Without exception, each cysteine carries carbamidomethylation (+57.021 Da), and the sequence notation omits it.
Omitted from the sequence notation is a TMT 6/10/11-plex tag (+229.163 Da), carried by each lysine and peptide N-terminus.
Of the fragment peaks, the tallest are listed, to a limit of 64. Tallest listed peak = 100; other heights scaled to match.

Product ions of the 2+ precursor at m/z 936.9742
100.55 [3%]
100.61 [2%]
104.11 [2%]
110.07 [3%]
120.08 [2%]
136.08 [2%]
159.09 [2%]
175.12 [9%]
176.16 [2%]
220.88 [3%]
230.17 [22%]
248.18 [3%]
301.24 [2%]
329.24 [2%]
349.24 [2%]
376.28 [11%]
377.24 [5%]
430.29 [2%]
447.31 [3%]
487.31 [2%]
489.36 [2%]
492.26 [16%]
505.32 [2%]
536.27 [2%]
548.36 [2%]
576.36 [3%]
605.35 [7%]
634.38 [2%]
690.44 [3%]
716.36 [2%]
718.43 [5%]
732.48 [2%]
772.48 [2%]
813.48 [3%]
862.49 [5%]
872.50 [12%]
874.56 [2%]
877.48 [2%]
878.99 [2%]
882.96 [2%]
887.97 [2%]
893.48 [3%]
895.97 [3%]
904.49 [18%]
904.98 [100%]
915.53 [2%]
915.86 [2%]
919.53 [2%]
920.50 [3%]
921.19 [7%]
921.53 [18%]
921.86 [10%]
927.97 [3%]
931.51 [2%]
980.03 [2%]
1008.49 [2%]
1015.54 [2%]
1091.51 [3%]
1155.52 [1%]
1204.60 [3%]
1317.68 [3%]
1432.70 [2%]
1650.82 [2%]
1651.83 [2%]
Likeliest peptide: FDIIM(ox)SGMTVTQER, favoured; alternatively FDIIMSGM(ox)TVTQER, outside chance
These differ only in where the modification sits.
Protein's organism: Oceanidesulfovibrio marinus | Precursor neutral mass: 1871.934 Da
Interpreted peaks under the best match:
p-CH4SO++ 904.98
intact tag 230.17
b2 492.26
y1 175.12
b3 605.35
b4 718.43
b1 377.24
a4 690.44
y12-CH4SO 1317.68
p-H2O++ 927.97
y10-CH4SO 1091.51
y11-CH4SO 1204.60
a1 349.24
immonium F 120.08
y6-NH3 716.36
y13-CH4SO 1432.70
y10 1155.52

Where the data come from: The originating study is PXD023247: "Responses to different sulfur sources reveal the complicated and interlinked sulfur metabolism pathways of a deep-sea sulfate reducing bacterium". Species of origin: Oceanidesulfovibrio marinus. Recorded for this sample: run type: fraction series; strain: CS1; material: cells. Digested with trypsin. Peptides were fragmented with HCD and the spectra were recorded on Q Exactive Plus.